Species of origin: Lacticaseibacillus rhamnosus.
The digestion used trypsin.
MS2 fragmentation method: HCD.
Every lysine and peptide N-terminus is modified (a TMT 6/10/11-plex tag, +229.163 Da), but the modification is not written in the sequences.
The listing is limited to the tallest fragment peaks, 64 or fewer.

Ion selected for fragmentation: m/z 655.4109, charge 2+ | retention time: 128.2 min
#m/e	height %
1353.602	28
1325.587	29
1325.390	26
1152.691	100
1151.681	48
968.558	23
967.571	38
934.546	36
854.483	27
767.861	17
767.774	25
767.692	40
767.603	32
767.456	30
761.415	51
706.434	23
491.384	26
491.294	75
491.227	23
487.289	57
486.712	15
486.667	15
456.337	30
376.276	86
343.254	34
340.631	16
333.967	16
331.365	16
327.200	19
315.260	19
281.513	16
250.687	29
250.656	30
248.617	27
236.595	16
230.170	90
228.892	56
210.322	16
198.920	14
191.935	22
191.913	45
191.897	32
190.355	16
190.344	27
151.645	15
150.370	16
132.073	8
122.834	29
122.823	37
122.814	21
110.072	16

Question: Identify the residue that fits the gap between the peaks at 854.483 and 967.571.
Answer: They sit 113.088 apart, and that matches leucine or isoleucine (L/I) (residue mass 113.084).

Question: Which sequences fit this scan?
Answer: {"ILSYLDK": 0.95}

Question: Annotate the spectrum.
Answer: cleaved tag (230.170), a(1) (315.260), b(1) (343.254), y(1) (376.276), b(2) (456.337), y(2) (491.294), b(4) (706.434), y(4) (767.456), y(5) (854.483), b(6) (934.546), y(6) (967.571)

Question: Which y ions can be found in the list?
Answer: y1, y2, y4, y5 and y6.

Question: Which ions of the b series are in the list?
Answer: b1, b2, b4 and b6.

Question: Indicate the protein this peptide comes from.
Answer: Sulfate ABC transporter ATP-binding protein (CYJ91_00095, A0AAP8LWG0), residues 603 to 609; it is shared, with other genes numbering 4.

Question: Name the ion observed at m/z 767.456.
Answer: The ion at m/z 767.456 is y(4), corresponding to the last 4 residues (YLDK), charge 1+.